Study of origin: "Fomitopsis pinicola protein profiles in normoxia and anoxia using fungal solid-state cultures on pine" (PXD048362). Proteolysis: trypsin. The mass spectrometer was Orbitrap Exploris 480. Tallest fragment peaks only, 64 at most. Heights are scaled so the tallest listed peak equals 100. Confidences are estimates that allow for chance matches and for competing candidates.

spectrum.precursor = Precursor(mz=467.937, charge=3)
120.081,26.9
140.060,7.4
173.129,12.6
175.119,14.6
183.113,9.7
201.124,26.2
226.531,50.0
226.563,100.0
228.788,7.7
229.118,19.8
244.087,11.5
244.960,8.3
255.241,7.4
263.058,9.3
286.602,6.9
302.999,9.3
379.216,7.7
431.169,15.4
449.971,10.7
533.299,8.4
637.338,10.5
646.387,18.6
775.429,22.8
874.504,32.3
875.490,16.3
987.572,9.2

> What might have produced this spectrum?
LDVSIVELETKR - secure, 99%

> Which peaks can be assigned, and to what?
175.12 (y1), 201.12 (a2), 229.12 (b2), 379.22 (y6-H2O^2+), 533.30 (y4), 646.39 (y5), 775.43 (y6), 874.50 (y7), 987.57 (y8)